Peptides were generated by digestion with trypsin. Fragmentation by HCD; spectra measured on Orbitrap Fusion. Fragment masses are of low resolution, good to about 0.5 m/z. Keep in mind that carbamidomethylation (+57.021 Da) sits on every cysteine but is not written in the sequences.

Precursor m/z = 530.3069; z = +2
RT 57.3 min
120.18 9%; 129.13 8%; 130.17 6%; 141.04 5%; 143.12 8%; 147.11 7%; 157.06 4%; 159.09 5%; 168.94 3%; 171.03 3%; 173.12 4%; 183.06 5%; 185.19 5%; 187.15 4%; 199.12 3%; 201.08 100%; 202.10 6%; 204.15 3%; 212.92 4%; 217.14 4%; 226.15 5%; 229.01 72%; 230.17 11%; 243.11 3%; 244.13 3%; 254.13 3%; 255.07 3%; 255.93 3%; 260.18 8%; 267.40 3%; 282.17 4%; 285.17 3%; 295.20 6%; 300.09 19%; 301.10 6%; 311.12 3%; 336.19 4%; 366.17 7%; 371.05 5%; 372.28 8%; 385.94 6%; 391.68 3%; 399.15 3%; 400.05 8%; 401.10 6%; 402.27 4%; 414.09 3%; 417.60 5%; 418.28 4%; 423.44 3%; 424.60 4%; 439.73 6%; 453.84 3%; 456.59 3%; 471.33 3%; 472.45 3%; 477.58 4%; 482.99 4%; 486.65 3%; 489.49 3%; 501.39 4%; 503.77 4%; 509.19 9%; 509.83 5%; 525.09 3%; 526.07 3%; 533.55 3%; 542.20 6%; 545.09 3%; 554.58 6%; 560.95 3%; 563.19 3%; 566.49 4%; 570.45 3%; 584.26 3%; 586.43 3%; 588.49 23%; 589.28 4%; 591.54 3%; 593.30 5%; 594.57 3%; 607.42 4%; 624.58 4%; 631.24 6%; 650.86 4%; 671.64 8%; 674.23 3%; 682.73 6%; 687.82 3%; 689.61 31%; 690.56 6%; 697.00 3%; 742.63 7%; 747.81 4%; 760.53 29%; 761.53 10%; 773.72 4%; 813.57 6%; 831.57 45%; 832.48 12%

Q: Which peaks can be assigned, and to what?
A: 147.11 = y1 +K | 260.18 = y2 +L | 418.28 = y4 +GT | 588.49 = y6 +GL | 689.61 = y7 +T | 760.53 = y8 +A | 831.57 = y9 +A | 229.01 = b2 +DL | 300.09 = b3 +A | 282.17 = b3-H2O | 201.08 = a2 | 690.56 = y7 isotope | 761.53 = y8 isotope | 832.48 = y9 isotope

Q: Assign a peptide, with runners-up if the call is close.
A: DLAATGLGTLK [99%]